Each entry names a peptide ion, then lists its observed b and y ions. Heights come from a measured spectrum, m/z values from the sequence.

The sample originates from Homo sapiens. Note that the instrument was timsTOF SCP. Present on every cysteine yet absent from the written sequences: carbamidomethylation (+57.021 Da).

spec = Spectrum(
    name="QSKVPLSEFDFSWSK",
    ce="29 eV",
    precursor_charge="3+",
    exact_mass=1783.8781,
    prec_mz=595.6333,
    ms2=[(508.774, 100, "b9(2+)"), (458.714, 85, "y7(2+)"), (344.193, 72, "b3"), (420.224, 68, "y3"), (435.240, 63, "b8(2+)"), (327.203, 61, "b6(2+)"), (507.256, 56, "y4"), (443.261, 54, "b4"), (654.325, 52, "y5"), (653.398, 49, "b6"), (234.145, 46, "y2"), (769.352, 39, "y6"), (916.420, 37, "y7"), (869.473, 33, "b8"), (1132.495, 27, "y9"), (1045.463, 14, "y8"), (1365.668, 5, "b12")]
)

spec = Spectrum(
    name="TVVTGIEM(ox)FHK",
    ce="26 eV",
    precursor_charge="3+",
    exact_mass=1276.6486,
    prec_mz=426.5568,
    ms2=[(439.215, 100, "y7(2+)"), (578.276, 96, "y4"), (707.318, 94, "y5"), (539.273, 85, "y9(2+)"), (877.424, 84, "y7"), (489.739, 83, "y8(2+)"), (284.172, 82, "y2"), (431.240, 68, "y3"), (571.345, 47, "b6"), (978.471, 44, "y8")]
)

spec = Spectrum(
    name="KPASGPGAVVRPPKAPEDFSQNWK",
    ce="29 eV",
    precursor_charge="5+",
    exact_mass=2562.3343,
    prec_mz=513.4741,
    ms2=[(662.326, 100, "y5"), (441.246, 56, "b5"), (510.801, 47, "b11(2+)"), (595.320, 43, "b7"), (447.235, 37, "y3"), (924.421, 35, "y7"), (809.394, 33, "y6"), (675.328, 28, "y11(2+)"), (575.294, 22, "y4")]
)

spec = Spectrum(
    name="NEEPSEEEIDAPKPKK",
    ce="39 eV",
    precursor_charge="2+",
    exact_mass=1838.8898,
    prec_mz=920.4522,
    ms2=[(373.135, 100, "b3"), (1154.642, 98, "y10"), (783.472, 89, "y7"), (244.093, 78, "b2"), (686.263, 68, "b6"), (668.445, 62, "y6"), (597.408, 49, "y5")]
)

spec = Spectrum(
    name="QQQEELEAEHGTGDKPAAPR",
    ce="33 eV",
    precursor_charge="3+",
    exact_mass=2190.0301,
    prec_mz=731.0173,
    ms2=[(385.183, 100, "b3"), (839.413, 93, "y16(2+)"), (618.310, 81, "y12(2+)"), (257.124, 73, "b2"), (903.935, 73, "y17(2+)"), (485.259, 70, "y10(2+)"), (774.892, 63, "y15(2+)"), (967.964, 63, "y18(2+)"), (639.394, 62, "y6"), (653.829, 62, "y13(2+)"), (553.789, 60, "y11(2+)"), (640.281, 51, "b11(2+)"), (611.770, 47, "b10(2+)"), (969.511, 43, "y10"), (511.299, 43, "y5"), (1106.570, 42, "y11"), (514.226, 41, "b4"), (718.350, 35, "y14(2+)"), (1031.993, 33, "y19(2+)"), (643.268, 27, "b5"), (912.490, 25, "y9"), (960.440, 21, "b18(2+)")]
)

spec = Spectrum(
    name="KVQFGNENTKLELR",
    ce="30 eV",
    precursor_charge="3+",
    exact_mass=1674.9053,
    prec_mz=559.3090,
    ms2=[(587.315, 100, "y10(2+)"), (724.878, 95, "y12(2+)"), (530.330, 89, "y4"), (660.849, 83, "y11(2+)"), (674.362, 76, "b6"), (288.203, 74, "y2"), (573.799, 72, "b10(2+)"), (694.862, 68, "b12(2+)"), (417.246, 67, "y3"), (1002.558, 63, "y8"), (774.412, 61, "y13(2+)"), (873.515, 56, "y7"), (658.425, 49, "y5"), (1018.495, 47, "b9"), (501.783, 46, "y8(2+)"), (759.472, 45, "y6"), (917.448, 45, "b8"), (459.227, 40, "b8(2+)"), (1173.622, 37, "y10"), (1116.601, 33, "y9"), (803.405, 28, "b7"), (560.319, 28, "b5")]
)

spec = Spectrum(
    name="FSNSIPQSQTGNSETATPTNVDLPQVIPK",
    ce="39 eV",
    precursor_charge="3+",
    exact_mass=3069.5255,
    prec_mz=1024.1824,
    ms2=[(549.267, 100, "b5"), (660.880, 65, "y12(2+)"), (991.015, 54, "y19(2+)"), (357.250, 51, "y3"), (746.922, 45, "y14(2+)"), (646.320, 42, "b6"), (1223.699, 42, "y11"), (711.404, 39, "y13(2+)"), (456.318, 37, "y4"), (794.513, 36, "y7"), (909.540, 36, "y8"), (436.183, 34, "b4"), (1041.539, 34, "y20(2+)"), (349.151, 30, "b3"), (1318.182, 30, "y25(2+)"), (1261.640, 29, "y24(2+)"), (1320.752, 29, "y12"), (861.410, 28, "b8"), (1261.581, 28, "b12"), (989.469, 27, "b9"), (1122.652, 27, "y10"), (774.378, 26, "b7"), (681.429, 26, "y6"), (235.108, 24, "b2"), (905.483, 21, "y17(2+)"), (244.166, 19, "y2"), (1008.609, 16, "y9")]
)

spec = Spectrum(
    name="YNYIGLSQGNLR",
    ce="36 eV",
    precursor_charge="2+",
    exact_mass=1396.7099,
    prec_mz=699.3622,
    ms2=[(441.177, 100, "b3"), (1120.611, 82, "y10"), (844.464, 79, "y8"), (278.114, 69, "b2"), (674.358, 67, "y6"), (554.261, 54, "b4"), (787.442, 53, "y7"), (957.548, 46, "y9"), (611.282, 44, "b5"), (587.326, 35, "y5"), (459.267, 29, "y4"), (811.398, 29, "b7"), (402.246, 7, "y3")]
)

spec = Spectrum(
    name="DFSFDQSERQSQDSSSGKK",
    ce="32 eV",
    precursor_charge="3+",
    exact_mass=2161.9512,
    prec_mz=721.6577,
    ms2=[(950.935, 100, "y17(2+)"), (712.342, 87, "y13(2+)"), (332.229, 79, "y3"), (833.885, 73, "y15(2+)"), (263.103, 72, "b2"), (350.135, 55, "b3"), (419.261, 55, "y4"), (836.411, 54, "y8"), (664.281, 51, "b11(2+)"), (708.352, 49, "y7"), (593.325, 44, "y6"), (1112.464, 43, "b9"), (907.419, 39, "y16(2+)"), (827.321, 37, "b7"), (612.230, 35, "b5"), (776.372, 27, "y14(2+)")]
)

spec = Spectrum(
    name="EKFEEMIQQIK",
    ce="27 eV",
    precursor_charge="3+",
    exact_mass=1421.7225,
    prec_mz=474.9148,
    ms2=[(663.298, 100, "b5"), (516.314, 93, "y4"), (518.244, 92, "b8(2+)"), (1035.482, 85, "b8"), (889.481, 77, "y7"), (534.256, 64, "b4"), (907.423, 50, "b7"), (629.398, 44, "y5"), (760.439, 29, "y6"), (388.255, 26, "y3"), (794.339, 23, "b6")]
)

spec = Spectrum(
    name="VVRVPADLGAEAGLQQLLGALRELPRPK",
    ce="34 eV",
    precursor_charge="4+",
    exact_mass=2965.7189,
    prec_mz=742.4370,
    ms2=[(454.314, 100, "b4"), (625.391, 97, "y11(2+)"), (489.790, 84, "b10(2+)"), (454.272, 81, "b9(2+)"), (618.341, 72, "b13(2+)"), (895.547, 70, "y7"), (589.830, 69, "b12(2+)"), (978.573, 48, "b10")]
)

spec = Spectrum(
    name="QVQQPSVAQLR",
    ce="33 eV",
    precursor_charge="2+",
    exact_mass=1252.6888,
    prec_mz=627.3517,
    ms2=[(770.452, 100, "y7"), (484.251, 47, "b4"), (487.299, 46, "y4"), (898.510, 46, "y8"), (356.193, 39, "b3"), (288.203, 37, "y2"), (673.399, 35, "y6"), (416.262, 29, "y3"), (1026.569, 27, "y9"), (668.336, 20, "b6"), (586.367, 16, "y5"), (581.304, 11, "b5"), (1125.637, 11, "y10"), (767.405, 8, "b7")]
)

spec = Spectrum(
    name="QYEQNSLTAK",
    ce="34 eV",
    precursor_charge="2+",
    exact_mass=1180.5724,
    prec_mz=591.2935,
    ms2=[(633.357, 100, "y6"), (319.198, 72, "y3"), (519.314, 69, "y5"), (890.458, 57, "y8"), (432.282, 44, "y4"), (761.415, 43, "y7"), (421.172, 42, "b3"), (1035.474, 37, "b9")]
)

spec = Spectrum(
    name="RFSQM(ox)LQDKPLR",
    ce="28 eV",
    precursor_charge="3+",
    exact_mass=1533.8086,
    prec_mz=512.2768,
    ms2=[(519.267, 100, "b4"), (513.351, 95, "y4"), (390.197, 81, "b6(2+)"), (391.209, 78, "b3"), (508.781, 78, "y8(2+)"), (756.436, 76, "y6"), (333.655, 75, "b5(2+)"), (511.740, 69, "b8(2+)"), (1022.472, 66, "b8"), (666.303, 59, "b5"), (907.445, 34, "b7"), (869.520, 32, "y7"), (385.256, 29, "y3"), (628.378, 25, "y5"), (378.722, 21, "y6(2+)"), (779.387, 15, "b6"), (680.856, 6, "b11(2+)")]
)